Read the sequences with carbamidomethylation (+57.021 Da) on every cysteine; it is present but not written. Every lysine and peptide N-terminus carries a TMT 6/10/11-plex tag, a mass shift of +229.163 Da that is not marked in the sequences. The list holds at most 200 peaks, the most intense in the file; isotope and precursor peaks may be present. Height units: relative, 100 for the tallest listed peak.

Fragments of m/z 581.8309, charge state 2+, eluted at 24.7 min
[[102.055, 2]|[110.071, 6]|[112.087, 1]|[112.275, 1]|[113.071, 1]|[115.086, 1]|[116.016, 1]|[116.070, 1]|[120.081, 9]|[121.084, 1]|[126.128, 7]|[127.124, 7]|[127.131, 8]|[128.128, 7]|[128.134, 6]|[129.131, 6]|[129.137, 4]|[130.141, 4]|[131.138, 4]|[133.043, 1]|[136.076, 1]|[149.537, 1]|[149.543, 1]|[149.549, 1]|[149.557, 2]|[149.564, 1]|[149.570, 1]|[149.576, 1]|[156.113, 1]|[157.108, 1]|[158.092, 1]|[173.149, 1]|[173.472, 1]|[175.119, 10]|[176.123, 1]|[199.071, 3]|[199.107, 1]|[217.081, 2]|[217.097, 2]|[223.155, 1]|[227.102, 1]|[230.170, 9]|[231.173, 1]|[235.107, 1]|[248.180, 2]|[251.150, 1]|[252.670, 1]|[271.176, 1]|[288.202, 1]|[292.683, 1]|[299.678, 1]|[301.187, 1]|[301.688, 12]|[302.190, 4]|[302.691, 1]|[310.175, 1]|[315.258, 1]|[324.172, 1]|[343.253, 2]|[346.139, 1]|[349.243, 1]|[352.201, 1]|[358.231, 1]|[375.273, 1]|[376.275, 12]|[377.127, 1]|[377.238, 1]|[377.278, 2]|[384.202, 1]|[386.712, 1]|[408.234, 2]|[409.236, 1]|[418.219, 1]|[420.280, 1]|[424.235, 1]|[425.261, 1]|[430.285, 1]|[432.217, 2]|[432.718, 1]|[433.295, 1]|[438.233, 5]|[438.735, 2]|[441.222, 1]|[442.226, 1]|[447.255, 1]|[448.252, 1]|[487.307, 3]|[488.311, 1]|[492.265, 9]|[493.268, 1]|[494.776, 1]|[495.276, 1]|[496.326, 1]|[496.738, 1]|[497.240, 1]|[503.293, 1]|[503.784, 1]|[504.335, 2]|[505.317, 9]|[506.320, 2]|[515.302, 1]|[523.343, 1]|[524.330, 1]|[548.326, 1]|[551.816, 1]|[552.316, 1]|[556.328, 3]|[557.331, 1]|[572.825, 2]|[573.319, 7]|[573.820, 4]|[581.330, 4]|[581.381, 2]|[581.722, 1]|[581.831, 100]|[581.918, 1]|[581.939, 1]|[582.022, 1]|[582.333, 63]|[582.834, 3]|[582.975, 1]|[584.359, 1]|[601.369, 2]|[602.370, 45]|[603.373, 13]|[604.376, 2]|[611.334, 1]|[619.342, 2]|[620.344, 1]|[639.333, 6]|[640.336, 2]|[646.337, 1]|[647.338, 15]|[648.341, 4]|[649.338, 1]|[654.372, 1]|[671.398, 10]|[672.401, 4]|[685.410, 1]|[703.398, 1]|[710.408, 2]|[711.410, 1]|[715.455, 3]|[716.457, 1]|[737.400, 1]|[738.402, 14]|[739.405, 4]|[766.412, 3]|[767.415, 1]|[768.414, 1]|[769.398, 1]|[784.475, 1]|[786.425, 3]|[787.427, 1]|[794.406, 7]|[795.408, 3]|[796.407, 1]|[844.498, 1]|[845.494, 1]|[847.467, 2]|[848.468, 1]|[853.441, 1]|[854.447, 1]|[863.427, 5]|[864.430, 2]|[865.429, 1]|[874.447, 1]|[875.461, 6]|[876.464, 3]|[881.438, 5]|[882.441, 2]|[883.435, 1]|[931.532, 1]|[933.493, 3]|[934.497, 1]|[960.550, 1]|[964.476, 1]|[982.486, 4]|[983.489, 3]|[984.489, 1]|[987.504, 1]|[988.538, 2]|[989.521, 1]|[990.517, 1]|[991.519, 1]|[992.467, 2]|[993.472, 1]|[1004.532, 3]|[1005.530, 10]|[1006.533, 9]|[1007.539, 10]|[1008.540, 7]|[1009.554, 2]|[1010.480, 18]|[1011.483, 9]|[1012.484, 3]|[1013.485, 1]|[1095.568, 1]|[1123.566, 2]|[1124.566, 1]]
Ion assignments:
175.119 y1 +R
288.202 y2 +L
425.261 y3 +H
524.330 y4 +V
671.398 y5 +F
786.425 y6 +D
377.238 b1 +F
492.265 b2 +D
639.333 b3 +F
738.402 b4 +V
875.461 b5 +H
438.233 b5 2+
988.538 b6 +L
494.776 b6 2+
157.108 y1-H2O
158.092 y1-NH3
271.176 y2-NH3
408.234 y3-NH3
506.320 y4-H2O
654.372 y5-NH3
769.398 y6-NH3
349.243 a1
611.334 a3
710.408 a4
847.467 a5
960.550 a6
572.825 parent-H2O 2+
573.319 parent-NH3 2+
581.831 parent 2+
384.202 internal-FVH
110.071 imm(H)
112.087 imm(R-NH3)
120.081 imm(F)
230.170 cleaved tag
126.128 reporter
127.124 reporter
127.131 reporter
128.128 reporter
128.134 reporter
129.131 reporter
129.137 reporter
130.141 reporter
131.138 reporter
121.084 imm(F) M+1
176.123 y1 M+1
231.173 cleaved tag M+1
409.236 y3-NH3 M+1
438.735 b5 2+ M+1
493.268 b2 M+1
495.276 b6 2+ M+1
573.820 parent-NH3 2+ M+1
640.336 b3 M+1
672.401 y5 M+1
711.410 a4 M+1
739.405 b4 M+1
787.427 y6 M+1
848.468 a5 M+1
876.464 b5 M+1
Top candidate: FDFVHLR (90%); FDFVHIR (10%)
PTMs: only the fixed ones
Calculated monoisotopic mass: 1161.6498 Da

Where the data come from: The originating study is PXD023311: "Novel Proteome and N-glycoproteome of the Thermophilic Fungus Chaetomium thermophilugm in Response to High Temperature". The origin of the sample is Thermochaetoides thermophila. The sample: strain: CGMCC 3.17990; material: mycelium; medium: CCM medium; time: 3 days growth; temperature: 30, 50 and 55 °C mixed in one TMT set; fraction: 2. The enzyme used for digestion was trypsin. How were the spectra acquired? On Q Exactive Plus, using HCD.